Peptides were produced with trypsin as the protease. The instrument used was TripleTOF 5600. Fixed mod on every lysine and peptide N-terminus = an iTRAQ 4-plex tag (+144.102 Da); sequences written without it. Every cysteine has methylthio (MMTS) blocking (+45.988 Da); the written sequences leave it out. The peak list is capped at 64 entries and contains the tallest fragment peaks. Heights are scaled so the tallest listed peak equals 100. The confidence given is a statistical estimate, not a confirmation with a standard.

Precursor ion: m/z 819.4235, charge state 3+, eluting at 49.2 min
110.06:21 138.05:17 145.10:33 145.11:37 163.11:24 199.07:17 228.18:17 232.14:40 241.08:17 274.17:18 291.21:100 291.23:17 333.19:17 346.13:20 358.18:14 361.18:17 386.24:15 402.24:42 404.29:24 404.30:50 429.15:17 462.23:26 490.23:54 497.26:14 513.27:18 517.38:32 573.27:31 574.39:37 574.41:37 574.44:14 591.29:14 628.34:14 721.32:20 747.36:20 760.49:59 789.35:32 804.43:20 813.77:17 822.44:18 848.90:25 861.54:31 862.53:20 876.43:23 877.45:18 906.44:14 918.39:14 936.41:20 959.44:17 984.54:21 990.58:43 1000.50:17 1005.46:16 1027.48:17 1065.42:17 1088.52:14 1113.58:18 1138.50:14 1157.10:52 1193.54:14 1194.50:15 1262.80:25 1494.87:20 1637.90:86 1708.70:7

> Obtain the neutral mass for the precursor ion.
2455.249 Da = 3 × (m/z − 1.00728).

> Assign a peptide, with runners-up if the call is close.
1. SEETESEEEKETWGLLK	0.99

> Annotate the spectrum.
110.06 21 none
138.05 17 none
145.10 33 none
145.11 37 whole tag
163.11 24 none
199.07 17 none
228.18 17 none
232.14 40 b1
241.08 17 none
274.17 18 none
291.21 100 y1
291.23 17 none
333.19 17 a2
346.13 20 none
358.18 14 none
361.18 17 b2
386.24 15 none
402.24 42 none
404.29 24 none
404.30 50 y2
429.15 17 none
462.23 26 a3
490.23 54 b3
497.26 14 none
513.27 18 none
517.38 32 y3
573.27 31 b4-H2O
574.39 37 none
574.41 37 y4
574.44 14 none
591.29 14 b4
628.34 14 none
721.32 20 none
747.36 20 none
760.49 59 y5
789.35 32 b6-H2O
804.43 20 none
813.77 17 none
822.44 18 none
848.90 25 b12 2+
861.54 31 y6
862.53 20 none
876.43 23 none
877.45 18 none
906.44 14 none
918.39 14 b7-H2O
936.41 20 b7
959.44 17 none
984.54 21 none
990.58 43 y7
1000.50 17 none
1005.46 16 none
1027.48 17 none
1065.42 17 b8
1088.52 14 none
1113.58 18 none
1138.50 14 none
1157.10 52 none
1193.54 14 none
1194.50 15 b9
1262.80 25 y8
1494.87 20 none
1637.90 86 none
1708.70 7 none

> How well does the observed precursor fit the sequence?
The calculated m/z comes out at 819.4183, for an error of +6.3 ppm.

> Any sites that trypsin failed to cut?
Total missed: 1 (after K10).